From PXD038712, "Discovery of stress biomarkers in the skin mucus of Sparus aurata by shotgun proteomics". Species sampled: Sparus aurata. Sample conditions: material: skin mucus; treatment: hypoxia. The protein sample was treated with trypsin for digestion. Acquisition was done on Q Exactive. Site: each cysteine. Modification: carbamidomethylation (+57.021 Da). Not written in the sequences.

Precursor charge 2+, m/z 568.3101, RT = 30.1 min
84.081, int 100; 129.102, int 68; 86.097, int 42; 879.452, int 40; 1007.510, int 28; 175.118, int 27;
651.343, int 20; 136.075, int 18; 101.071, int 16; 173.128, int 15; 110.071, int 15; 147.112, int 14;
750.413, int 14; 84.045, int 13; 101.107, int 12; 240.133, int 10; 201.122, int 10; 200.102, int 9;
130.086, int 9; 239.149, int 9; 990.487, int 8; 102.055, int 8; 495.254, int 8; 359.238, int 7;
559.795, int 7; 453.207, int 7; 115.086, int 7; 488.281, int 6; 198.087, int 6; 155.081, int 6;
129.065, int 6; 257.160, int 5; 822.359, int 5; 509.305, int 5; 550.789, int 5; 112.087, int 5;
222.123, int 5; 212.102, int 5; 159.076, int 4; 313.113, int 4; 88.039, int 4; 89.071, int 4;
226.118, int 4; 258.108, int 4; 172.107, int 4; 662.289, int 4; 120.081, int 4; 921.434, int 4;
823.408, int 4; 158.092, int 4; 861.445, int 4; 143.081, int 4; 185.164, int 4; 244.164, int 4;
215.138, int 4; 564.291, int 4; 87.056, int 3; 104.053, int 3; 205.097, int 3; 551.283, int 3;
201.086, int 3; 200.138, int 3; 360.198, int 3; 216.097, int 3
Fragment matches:
* 84.045 = immonium E-H2O
* 84.081 = immonium K-NH3
* 86.097 = immonium L/I
* 101.071 = immonium Q
* 101.107 = a1
* 102.055 = immonium E
* 112.087 = immonium R-NH3
* 136.075 = immonium Y
* 158.092 = y1-NH3
* 175.118 = y1
* 239.149 = b2-H2O
* 240.133 = b2-NH3
* 257.160 = b2
* 359.238 = y3
* 488.281 = y4
* 495.254 = y8-H2O^2
* 559.795 = parent-NH3^2
* 651.343 = y5
* 750.413 = y6
* 861.445 = y7-H2O
* 879.452 = y7
* 990.487 = y8-NH3
* 1007.510 = y8
Ranked matches:
1) KQEVYELAR - 99%
PTMs: none
Calculated mass: 1134.6033 Da
Mass error: +2.0 ppm
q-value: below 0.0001
Taxon: Sparus aurata
Measured neutral mass: 1134.606 Da
Residues whose order the peaks leave open: L7-A8